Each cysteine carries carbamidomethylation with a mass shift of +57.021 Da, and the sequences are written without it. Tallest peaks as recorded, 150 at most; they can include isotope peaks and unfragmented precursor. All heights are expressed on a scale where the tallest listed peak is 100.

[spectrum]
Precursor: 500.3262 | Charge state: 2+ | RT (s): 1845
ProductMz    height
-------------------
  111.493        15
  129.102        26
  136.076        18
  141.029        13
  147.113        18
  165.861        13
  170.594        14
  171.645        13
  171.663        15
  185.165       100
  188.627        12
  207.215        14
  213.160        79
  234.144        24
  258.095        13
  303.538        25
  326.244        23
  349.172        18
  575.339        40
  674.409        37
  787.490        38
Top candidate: VLIVILDSK [almost certain, 99%]
Formula: C47H86N10O13
Theoretical neutral mass: 998.6376 Da
Error: +0.3 ppm
Bond coverage: 6 of 8
Precursor neutral mass: 998.638 Da
Order taken from the database: V1-L2
Marked peaks: a2+ = 185.165 | b2+ = 213.160 | y5+ = 575.339 | y7+ = 787.490 | y6+ = 674.409 | y1-H2O+ = 129.102 | y2+ = 234.144 | b3+ = 326.244 | y3+ = 349.172 | y1+ = 147.113

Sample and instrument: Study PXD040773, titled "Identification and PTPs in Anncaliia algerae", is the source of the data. In terms of species, the sample is from Anncaliia algerae. Sample conditions: material: purified polar tubes from germinated spores; extract: sequential extract: 2.5% SDS, then 2.5% SDS with 100 mM DTT. The proteins underwent trypsin digestion. Spectra were acquired by HCD fragmentation; the instrument was Q Exactive HF.